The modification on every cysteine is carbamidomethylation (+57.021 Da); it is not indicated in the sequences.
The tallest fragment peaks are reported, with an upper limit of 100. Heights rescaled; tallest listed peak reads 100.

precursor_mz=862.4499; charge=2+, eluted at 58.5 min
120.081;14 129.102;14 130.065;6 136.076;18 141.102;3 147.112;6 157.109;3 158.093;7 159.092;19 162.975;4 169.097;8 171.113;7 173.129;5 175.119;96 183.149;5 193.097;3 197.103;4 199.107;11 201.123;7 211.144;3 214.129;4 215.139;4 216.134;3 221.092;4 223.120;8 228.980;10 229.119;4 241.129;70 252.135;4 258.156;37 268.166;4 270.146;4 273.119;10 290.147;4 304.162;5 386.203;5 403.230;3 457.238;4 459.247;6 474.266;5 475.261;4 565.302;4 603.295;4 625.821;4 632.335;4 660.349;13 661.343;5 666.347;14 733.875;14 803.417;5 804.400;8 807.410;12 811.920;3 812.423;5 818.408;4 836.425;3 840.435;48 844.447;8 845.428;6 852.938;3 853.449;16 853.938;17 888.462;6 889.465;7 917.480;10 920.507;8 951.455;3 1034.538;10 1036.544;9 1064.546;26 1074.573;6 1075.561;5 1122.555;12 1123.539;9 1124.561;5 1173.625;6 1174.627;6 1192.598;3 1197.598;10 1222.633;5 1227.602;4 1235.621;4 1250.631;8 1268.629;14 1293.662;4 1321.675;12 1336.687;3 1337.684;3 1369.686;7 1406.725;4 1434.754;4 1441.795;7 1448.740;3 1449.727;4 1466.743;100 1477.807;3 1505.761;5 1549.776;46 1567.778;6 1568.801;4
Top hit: TRPTAYNLFWAIDR
Reliability: high
Competing matches: nothing close
Elemental formula: C80H118N22O21
Theoretical neutral mass: 1722.8842 Da
Error: +0.6 ppm
Backbone bonds with an ion: 13 of 13
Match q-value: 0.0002
Residues the ladder does not order: none
Assignments:
mz,ion
120.081,imm(F)
136.076,imm(Y)
157.109,y1-18
158.093,y1-17
159.092,imm(W)
171.113,int(PT-28)
175.119,y1
199.107,int(PT)
201.123,int(ID-28)
229.119,int(ID)
241.129,b2-17
252.135,int(PTA-18)
258.156,b2
270.146,int(PTA)
273.119,y2-17
290.147,y2
386.203,y3-17
403.230,y3
457.238,y4-17
459.247,b8^2+
474.266,y4
625.821,b10^2+
660.349,y5
661.343,b11^2+
733.875,y12^2+
803.417,y13-17^2+
804.400,b7
807.410,y6
811.920,y13^2+
812.423,y13^2+ isotope
853.449,precursor-18^2+
853.938,precursor-17^2+
917.480,b8
920.507,y7
1034.538,y8
1064.546,b9
1197.598,y9
1222.633,a10
1250.631,b10
1268.629,y10
1321.675,b11
1369.686,y11
1434.754,b12
1448.740,y12-18
1449.727,y12-17
1466.743,y12
1549.776,b13

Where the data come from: Experimental condition: organism: Metallosphaera javensis and Candidatus Micrarchaeota ARM-1; material: whole cells; treatment: co-culture with symbiont ARM-1. Proteins were proteolysed with trypsin. Spectra from Orbitrap Exploris 480, fragmentation method HCD.